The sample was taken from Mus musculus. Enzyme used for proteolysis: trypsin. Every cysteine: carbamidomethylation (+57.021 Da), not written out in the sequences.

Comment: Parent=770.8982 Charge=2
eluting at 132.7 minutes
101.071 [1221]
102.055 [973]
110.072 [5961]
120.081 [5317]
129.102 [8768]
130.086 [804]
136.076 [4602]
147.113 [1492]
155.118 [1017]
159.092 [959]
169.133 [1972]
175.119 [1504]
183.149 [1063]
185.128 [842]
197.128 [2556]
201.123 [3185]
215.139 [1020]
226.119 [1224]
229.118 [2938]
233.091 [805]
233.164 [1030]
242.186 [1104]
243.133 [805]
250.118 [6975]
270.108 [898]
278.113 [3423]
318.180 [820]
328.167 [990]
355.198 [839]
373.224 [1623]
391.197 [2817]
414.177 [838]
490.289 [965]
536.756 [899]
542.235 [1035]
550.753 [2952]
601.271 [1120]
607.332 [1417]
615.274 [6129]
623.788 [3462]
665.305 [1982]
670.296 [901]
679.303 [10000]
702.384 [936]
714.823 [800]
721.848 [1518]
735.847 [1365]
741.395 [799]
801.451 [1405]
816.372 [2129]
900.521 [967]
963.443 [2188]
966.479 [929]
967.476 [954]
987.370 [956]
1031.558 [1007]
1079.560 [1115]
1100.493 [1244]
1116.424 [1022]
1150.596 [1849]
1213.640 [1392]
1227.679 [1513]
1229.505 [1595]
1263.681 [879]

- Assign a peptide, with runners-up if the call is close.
  NYIALDDFVELTK 0.99

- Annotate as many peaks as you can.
  147.11 [y1], 490.29 [y4], 966.48 [y8], 1079.56 [y9], 1150.60 [y10], 1263.68 [y11], 278.11 [b2], 391.20 [b3], 129.10 [y1-H2O], 130.09 [y1-NH3], 250.12 [a2], 102.06 [immonium E], 120.08 [immonium F], 136.08 [immonium Y], 967.48 [y8+i]

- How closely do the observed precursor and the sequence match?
  The mass error is -0.1 ppm, as the calculated m/z is 770.8983.

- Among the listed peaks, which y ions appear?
  y1, y4, y8, y9, y10 and y11.

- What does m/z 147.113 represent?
  m/z 147.113 is labelled y1, which refers to the last residue (K), charge 1+.

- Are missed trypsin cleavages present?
  Zero.